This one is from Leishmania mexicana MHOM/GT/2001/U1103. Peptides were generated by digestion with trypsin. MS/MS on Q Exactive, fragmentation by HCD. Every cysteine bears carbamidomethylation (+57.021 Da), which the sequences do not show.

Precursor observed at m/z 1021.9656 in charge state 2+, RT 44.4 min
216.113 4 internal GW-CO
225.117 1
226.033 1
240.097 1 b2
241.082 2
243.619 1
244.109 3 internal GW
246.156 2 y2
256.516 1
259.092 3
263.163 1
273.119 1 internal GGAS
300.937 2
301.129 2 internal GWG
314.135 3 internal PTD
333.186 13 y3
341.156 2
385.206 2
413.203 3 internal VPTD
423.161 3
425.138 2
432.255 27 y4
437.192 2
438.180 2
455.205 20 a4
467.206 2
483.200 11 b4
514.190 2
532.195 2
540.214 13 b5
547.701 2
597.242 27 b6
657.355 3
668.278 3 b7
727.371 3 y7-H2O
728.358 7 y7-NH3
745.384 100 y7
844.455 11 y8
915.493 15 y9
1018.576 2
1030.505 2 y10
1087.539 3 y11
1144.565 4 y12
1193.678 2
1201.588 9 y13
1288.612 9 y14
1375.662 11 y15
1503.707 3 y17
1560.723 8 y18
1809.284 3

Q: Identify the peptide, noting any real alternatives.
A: [-17.0265]-QQGWGGASSGGGDAVPTDVSAR, 99%

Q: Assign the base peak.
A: Peak m/z 745.384 -> y7: the last 7 residues (PTDVSAR), charge 1+.

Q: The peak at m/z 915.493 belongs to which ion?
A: m/z 915.493 is y9: the last 9 residues (AVPTDVSAR), charge 1+.

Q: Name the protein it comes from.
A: Soluble NSF attachment protein, SNAP family protein (LMXM_02_0310, E9AJJ4), residues 35 to 56.